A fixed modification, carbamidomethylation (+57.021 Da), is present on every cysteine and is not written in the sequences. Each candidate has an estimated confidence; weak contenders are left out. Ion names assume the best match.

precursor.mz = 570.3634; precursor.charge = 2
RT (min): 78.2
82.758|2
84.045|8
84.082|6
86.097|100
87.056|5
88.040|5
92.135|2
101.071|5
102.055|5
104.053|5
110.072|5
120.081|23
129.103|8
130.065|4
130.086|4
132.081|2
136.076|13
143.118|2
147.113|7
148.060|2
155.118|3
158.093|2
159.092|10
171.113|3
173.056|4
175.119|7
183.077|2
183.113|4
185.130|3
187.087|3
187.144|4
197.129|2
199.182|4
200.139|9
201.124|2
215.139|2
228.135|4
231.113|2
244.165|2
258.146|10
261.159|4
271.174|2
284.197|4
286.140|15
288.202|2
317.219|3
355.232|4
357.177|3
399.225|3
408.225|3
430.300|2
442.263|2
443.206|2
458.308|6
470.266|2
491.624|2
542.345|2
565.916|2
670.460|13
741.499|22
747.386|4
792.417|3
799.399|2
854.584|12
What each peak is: y1 +R at 175.119, y2 +I at 288.202, y4 +AV at 458.308, y6 +VI at 670.460, y7 +A at 741.499, y8 +L at 854.584, b2 +DG at 173.056, b3 +L at 286.140, b4 +L at 399.225, b5 +A at 470.266, y1-NH3 at 158.093, y2-NH3 at 271.174, a1 at 88.040, a3 at 258.146, a5 at 442.263, int GL-CO at 143.118, int GL at 171.113, int LA at 185.130, int GLL at 284.197, int GLLA at 355.232, immonium L/I at 86.097
Sequence: DGLLAVIAVIR
How sure: very strong, 99%
Chemical formula: C52H94N14O14
Calculated monoisotopic mass: 1138.7074 Da
Intensity explained: 54%
Backbone bonds with an ion: 7 of 10
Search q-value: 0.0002
Measured neutral mass: 1138.712 Da
Stretches of unproven order: D1-G2, V6-I7, A8-V9

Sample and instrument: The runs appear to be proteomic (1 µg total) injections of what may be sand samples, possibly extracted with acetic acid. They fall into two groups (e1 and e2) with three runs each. Proteins were proteolysed with trypsin. Fragmented by HCD.